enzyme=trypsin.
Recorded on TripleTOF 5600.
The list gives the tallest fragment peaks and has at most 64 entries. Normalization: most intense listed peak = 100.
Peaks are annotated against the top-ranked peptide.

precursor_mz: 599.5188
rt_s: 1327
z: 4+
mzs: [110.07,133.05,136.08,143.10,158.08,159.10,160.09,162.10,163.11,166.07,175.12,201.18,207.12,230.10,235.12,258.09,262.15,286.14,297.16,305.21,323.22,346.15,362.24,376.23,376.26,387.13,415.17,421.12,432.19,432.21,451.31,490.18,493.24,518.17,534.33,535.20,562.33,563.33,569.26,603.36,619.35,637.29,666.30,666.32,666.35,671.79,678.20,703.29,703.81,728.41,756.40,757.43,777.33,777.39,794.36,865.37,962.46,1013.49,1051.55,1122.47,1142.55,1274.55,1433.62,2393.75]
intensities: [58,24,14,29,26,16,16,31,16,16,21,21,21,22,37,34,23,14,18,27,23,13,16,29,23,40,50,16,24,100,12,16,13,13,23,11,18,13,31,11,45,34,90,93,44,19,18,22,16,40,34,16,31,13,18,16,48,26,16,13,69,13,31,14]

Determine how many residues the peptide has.
It contains 17 residues.

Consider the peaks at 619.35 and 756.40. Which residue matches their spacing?
Subtraction gives 137.05, which matches the residue mass of histidine (H) (137.06).

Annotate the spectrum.
110.07 -> imm. H, 175.12 -> y1, 230.10 -> int PC[Carbamidomethyl]-28, 258.09 -> int PC[Carbamidomethyl], 305.21 -> tag ion, 387.13 -> int PC[Carbamidomethyl]E, 415.17 -> y3-17, 421.12 -> int C[Carbamidomethyl]EM, 432.21 -> y3, 518.17 -> int PC[Carbamidomethyl]EM, 534.33 -> a2, 562.33 -> b2, 569.26 -> y4, 619.35 -> b3, 637.29 -> b8^2, 666.32 -> y5, 728.41 -> a4, 756.40 -> b4, 794.36 -> y6, 865.37 -> b12^2, 962.46 -> y8, 1013.49 -> b6, 1122.47 -> y9, 1142.55 -> b7, 1433.62 -> b9

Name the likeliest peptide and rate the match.
[iTRAQ8plex]-AWGHPC[Carbamidomethyl]EMC[Carbamidomethyl]PAQPHPC[Carbamidomethyl]R
Conf.: 0.99
Runners-up: n/a

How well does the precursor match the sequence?
Against the calculated m/z of 599.5209, the error is -3.5 ppm.

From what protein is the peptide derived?
Fibrillin 1 (FBN1, A0ABI7XLN5), residues 216 to 232.

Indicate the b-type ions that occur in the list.
b2, b3, b4, b6, b7, b8, b9 and b12.

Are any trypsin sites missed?
No, none.